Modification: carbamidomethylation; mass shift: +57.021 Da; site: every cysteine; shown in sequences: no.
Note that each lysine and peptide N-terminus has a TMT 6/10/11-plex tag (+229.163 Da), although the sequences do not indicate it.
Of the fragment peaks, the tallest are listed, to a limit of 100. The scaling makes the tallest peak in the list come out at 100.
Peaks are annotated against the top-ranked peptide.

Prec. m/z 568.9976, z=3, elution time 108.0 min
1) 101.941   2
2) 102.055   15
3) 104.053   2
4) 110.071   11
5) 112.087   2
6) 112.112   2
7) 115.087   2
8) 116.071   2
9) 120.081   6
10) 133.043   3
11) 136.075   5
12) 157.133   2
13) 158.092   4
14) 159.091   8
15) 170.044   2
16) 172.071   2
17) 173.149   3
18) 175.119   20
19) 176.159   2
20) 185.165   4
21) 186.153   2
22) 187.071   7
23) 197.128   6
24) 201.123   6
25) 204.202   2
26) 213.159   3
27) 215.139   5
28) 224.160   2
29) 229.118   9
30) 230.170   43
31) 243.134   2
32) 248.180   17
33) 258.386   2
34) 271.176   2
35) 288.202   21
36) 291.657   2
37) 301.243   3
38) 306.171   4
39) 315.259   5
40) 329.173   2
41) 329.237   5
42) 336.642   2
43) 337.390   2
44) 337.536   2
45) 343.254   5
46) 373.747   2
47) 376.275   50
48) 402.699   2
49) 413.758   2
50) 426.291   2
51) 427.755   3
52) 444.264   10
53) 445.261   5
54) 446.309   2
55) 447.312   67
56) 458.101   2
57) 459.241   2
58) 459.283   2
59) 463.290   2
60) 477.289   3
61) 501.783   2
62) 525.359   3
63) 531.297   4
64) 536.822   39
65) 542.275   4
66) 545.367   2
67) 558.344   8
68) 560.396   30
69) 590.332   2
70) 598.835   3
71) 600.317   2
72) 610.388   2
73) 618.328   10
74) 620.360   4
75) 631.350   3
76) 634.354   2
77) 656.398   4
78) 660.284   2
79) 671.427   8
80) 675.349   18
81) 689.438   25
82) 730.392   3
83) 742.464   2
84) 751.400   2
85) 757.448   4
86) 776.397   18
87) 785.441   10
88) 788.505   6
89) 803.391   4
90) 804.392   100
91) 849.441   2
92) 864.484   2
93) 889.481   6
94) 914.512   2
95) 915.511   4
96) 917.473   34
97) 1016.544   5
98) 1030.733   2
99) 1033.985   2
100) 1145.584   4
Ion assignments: y1 +K at 376.275 | y2 +A at 447.312 | y2++ at 224.160 | y3 +L at 560.396 | y4 +E at 689.438 | y5 +V at 788.505 | b1 +V at 329.237 | b2 +D at 444.264 | b3 +S at 531.297 | b4 +S at 618.328 | b5 +G at 675.349 | b6 +E at 804.392 | b7 +I at 917.473 | b8 +V at 1016.544 | b9 +E at 1145.584 | y4-H2O at 671.427 | b4-H2O at 600.317 | a1 at 301.243 | a4 at 590.332 | a6 at 776.397 | a7 at 889.481 | int(IV-CO) at 185.165 | int(GE) at 187.071 | int(VE-CO) at 201.123 | int(IV) at 213.159 | int(EI-CO) at 215.139 | int(VE) at 229.118 | int(EI) at 243.134 | Imm-E at 102.055 | intact tag at 230.170
Peptide: VDSSGEIVELAK, confident
Molecular formula: C69[13C]8H131N15[15N]2O25
Monoisotopic mass: 1703.9711 Da
Bond coverage: 11 of 11
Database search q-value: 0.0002
Species: Mus musculus
Observed mass: 1703.971 Da
Residues the ladder does not order: none

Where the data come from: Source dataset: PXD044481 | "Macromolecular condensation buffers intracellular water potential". The material is from Mus musculus. Experimental condition: material: primary lung fibroblasts; tmt channels: control, hypoosmotic, hyperosmotic, low temperature, high temperature (duplicates) mixed in one run. The digestion used trypsin. The spectra come from Q Exactive, and fragmentation was by HCD.